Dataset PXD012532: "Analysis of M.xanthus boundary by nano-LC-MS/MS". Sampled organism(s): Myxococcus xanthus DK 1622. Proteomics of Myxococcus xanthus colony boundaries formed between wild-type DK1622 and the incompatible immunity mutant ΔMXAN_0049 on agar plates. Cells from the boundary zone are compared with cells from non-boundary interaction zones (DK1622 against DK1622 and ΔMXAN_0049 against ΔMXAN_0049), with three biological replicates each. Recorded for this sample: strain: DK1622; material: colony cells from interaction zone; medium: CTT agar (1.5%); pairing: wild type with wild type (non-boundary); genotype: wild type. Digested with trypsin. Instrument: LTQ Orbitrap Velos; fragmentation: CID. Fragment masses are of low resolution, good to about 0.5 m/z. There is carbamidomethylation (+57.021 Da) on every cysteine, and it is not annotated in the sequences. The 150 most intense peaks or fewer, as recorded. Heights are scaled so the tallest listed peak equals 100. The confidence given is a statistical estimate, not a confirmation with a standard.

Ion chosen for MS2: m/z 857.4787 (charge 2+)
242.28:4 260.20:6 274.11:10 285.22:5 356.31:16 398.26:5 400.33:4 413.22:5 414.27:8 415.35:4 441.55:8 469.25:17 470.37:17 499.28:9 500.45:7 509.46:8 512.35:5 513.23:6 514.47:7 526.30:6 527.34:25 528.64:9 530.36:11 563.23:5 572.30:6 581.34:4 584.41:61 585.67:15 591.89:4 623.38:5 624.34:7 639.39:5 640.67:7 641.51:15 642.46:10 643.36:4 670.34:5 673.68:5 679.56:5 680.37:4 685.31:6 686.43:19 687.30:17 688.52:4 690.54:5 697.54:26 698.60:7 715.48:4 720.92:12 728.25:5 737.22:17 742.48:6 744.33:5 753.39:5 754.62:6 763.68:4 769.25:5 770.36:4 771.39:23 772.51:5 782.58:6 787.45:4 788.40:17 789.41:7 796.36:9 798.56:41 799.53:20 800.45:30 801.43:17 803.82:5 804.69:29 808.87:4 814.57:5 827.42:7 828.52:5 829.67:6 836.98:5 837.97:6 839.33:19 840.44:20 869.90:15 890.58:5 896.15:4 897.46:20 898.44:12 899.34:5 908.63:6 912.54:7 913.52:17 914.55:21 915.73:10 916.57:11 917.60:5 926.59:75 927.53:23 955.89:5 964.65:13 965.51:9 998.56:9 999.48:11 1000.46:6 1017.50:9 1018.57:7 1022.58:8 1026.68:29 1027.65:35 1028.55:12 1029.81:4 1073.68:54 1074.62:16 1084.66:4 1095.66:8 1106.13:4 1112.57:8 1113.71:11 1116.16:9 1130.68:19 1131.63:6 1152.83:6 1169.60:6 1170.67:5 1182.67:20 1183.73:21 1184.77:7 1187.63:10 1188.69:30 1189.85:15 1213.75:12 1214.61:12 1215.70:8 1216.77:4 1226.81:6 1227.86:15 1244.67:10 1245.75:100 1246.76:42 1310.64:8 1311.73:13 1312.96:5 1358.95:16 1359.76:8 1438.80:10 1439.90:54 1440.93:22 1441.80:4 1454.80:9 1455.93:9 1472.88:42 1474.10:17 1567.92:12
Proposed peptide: LQNLGDFGATLGGPILK
Est. probability: 0.99
Molecular formula: C78H128N20O23 | Mass error: -1.9 ppm | Order not shown by the fragments: L1-Q2, G8-A9, P14-I15
Assignments: 260.20 -> y2 | 356.31 -> b3 or y3-NH3 | 469.25 -> b4 | 470.37 -> y4 | 509.46 -> y5-H2O or b5-NH3 | 526.30 -> b5 | 527.34 -> y5 | 584.41 -> y6 | 624.34 -> b6-NH3 | 641.51 -> b6 | 679.56 -> y7-H2O | 697.54 -> y7 | 698.60 -> y7 iso1 | 737.22 -> y15++ | 771.39 -> b7-NH3 | 772.51 -> b7-NH3 iso1 | 788.40 -> b7 | 789.41 -> b7 iso1 | 798.56 -> y8 | 799.53 -> y8 iso1 | 827.42 -> b8-H2O | 908.63 -> y10-H2O | 916.57 -> b9 | 917.60 -> b9 iso1 | 926.59 -> y10 | 927.53 -> y10 iso1 | 999.48 -> b10-H2O | 1017.50 -> b10 | 1018.57 -> b10 iso1 | 1073.68 -> y11 | 1074.62 -> y11 iso1 | 1112.57 -> b11-H2O | 1130.68 -> b11 | 1131.63 -> b11 iso1 | 1169.60 -> b12-H2O | 1187.63 -> b12 | 1188.69 -> y12 | 1189.85 -> y12 iso1 | 1244.67 -> b13 | 1245.75 -> y13 | 1246.76 -> y13 iso1 | 1358.95 -> y14 | 1359.76 -> y14 iso1 | 1454.80 -> b15 | 1455.93 -> b15 iso1 | 1472.88 -> y15 | 1567.92 -> b16